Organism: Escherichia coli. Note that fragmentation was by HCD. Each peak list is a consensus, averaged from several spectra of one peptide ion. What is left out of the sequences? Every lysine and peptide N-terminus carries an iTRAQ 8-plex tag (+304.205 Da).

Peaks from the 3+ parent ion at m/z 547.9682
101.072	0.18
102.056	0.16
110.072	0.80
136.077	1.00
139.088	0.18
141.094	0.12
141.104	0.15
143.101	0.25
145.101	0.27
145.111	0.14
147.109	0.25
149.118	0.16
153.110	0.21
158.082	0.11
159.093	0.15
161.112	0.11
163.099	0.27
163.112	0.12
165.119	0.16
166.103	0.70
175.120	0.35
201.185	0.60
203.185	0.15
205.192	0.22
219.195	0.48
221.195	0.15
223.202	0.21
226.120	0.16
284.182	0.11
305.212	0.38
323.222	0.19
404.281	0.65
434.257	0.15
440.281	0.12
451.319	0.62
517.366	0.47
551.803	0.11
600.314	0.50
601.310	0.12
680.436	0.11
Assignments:
y1 +R: 175.120
y5: 600.314
b1 +V: 404.281
b2 +L: 517.366
b3 +Y: 680.436
Q immonium: 101.072
E immonium: 102.056
Y immonium: 136.077
whole tag: 305.212
y5 13C: 601.310
First choice: VLYQSFPQAER
Probability: 99%
PTMs: only the fixed ones; Molecular formula: C68[13C]7H116N19[15N]O21; Monoisotopic mass: 1640.8829 Da; Explained intensity: 35%; Backbone bonds with an ion: 5 of 10; Organism: Escherichia coli